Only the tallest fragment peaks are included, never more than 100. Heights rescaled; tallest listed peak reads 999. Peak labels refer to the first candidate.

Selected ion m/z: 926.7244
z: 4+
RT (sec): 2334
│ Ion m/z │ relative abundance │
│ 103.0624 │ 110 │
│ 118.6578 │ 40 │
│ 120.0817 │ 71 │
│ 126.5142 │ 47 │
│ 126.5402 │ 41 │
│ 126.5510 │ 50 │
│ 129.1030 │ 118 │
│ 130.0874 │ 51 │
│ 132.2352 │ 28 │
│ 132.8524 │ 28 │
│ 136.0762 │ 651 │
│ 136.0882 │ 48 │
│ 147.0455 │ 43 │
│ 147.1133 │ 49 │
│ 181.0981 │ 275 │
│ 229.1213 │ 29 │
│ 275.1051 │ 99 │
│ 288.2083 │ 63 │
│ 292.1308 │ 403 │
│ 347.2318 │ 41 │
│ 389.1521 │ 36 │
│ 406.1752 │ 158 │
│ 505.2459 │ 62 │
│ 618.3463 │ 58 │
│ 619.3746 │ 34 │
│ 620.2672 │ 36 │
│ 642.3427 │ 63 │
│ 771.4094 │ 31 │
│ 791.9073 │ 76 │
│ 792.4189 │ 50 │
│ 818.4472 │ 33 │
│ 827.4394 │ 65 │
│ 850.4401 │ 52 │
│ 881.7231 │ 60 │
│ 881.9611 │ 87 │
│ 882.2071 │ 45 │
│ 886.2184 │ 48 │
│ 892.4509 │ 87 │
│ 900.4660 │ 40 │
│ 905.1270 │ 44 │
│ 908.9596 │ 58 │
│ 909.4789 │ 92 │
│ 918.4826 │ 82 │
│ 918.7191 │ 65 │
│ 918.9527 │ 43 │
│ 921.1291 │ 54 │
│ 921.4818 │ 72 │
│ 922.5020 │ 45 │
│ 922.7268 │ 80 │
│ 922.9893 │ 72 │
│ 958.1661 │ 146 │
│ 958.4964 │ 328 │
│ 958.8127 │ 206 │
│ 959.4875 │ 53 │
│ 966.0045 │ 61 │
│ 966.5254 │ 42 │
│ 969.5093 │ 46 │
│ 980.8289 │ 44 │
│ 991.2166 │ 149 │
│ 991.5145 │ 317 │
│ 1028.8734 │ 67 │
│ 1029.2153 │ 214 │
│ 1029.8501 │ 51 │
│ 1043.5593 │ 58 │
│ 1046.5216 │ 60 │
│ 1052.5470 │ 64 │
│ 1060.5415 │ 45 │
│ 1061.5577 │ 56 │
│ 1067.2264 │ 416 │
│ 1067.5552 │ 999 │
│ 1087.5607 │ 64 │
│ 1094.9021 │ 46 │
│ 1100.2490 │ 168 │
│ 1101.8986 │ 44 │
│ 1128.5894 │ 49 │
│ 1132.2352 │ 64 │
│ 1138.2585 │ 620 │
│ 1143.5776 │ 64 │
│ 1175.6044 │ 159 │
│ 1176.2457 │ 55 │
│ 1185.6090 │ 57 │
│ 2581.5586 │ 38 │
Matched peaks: 1067.5552 -> y29(3+)+i | 136.0762 -> Y immonium | 1138.2585 -> y31(3+) | 1067.2264 -> y29(3+) | 292.1308 -> b2 | 958.4964 -> y26(3+)+i | 1029.2153 -> y28(3+)+i | 1100.2490 -> y30(3+) | 406.1752 -> b3 | 958.1661 -> y26(3+) | 129.1030 -> y1-H2O | 275.1051 -> b2-NH3 | 791.9073 -> y15(2+) | 1028.8734 -> y28(3+) | 827.4394 -> y16(2+) | 1087.5607 -> y20(2+) | 1052.5470 -> b18-H2O(2+) | 642.3427 -> y12(2+) | 505.2459 -> b4 | 618.3463 -> y6 | 908.9596 -> y17(2+) | 130.0874 -> y1-NH3 | 147.1133 -> y1 | 1128.5894 -> y11-H2O | 347.2318 -> y3 | 900.4660 -> y17-NH3(2+) | 389.1521 -> b3-NH3 | 620.2672 -> b5 | 818.4472 -> y16-H2O(2+)
Putative peptide: YQNVDLVVVRENTEDLYAGIEHRVGTDAAESIK, 90%
Mass error: +5.3 ppm
Intensity explained: 58%
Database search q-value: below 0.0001
Protein: Isocitrate dehydrogenase (NAD+) (SAMN02745219_02406, A0A1M6ISS6)
Measured neutral mass: 3702.868 Da
Stretches of unproven order: Y1-Q2, L6-V7, V8-T13, E14-L16, G19-E21, H22-D27, A28-E30, S31-I32

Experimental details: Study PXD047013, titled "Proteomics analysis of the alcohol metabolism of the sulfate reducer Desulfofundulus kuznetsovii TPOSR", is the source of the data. In terms of species, the sample is from Desulfofundulus sp. TPOSR. Enzyme used for proteolysis: trypsin. Instrument: Orbitrap Exploris 480; fragmentation: HCD.